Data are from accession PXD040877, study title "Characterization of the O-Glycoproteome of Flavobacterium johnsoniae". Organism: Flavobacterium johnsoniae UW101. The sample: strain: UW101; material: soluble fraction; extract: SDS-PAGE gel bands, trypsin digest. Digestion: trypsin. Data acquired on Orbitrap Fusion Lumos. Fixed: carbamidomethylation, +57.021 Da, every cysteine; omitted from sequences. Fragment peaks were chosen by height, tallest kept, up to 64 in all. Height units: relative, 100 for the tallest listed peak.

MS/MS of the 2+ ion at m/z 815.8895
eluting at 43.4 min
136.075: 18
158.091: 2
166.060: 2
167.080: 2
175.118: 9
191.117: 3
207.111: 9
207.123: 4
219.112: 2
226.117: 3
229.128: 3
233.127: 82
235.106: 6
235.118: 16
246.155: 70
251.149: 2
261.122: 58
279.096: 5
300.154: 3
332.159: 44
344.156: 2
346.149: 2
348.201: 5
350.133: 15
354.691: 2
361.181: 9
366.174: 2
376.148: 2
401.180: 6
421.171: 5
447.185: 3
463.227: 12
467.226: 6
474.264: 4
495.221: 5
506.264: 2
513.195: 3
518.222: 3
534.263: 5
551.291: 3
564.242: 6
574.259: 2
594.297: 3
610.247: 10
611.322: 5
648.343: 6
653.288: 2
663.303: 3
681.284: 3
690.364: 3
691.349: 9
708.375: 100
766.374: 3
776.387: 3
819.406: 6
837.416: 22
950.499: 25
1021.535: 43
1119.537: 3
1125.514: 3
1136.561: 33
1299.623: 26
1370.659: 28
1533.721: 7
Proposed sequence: PYAYDALEPHIDAR
ID confidence: 99%
PTMs: none
Mass error: -8.7 ppm
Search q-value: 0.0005
Observed mass: 1629.764 Da
Residues the ladder does not order: none
Ion assignments: 136.08 immonium Y, 158.09 y1-NH3, 175.12 y1, 207.11 internal YA-CO, 207.12 internal PH-CO, 229.13 y2-NH3, 233.13 a2, 235.11 internal YA, 235.12 internal PH, 246.16 y2, 251.15 internal HI, 261.12 b2, 279.10 internal YD, 300.15 internal DAL, 332.16 b3, 344.16 y3-NH3, 348.20 internal PHI, 350.13 internal AYD, 361.18 y3, 366.17 internal HID, 421.17 internal AYDA, 463.23 internal PHID, 467.23 a4, 474.26 y4, 495.22 b4, 513.20 internal YAYD, 534.26 internal PHIDA, 594.30 y5-NH3, 610.25 b5, 611.32 y5, 653.29 a6, 681.28 b6, 690.36 y6-H2O, 691.35 y6-NH3, 708.38 y6, 819.41 y7-H2O, 837.42 y7, 950.50 y8, 1021.54 y9, 1119.54 y10-NH3, 1136.56 y10, 1299.62 y11, 1370.66 y12, 1533.72 y13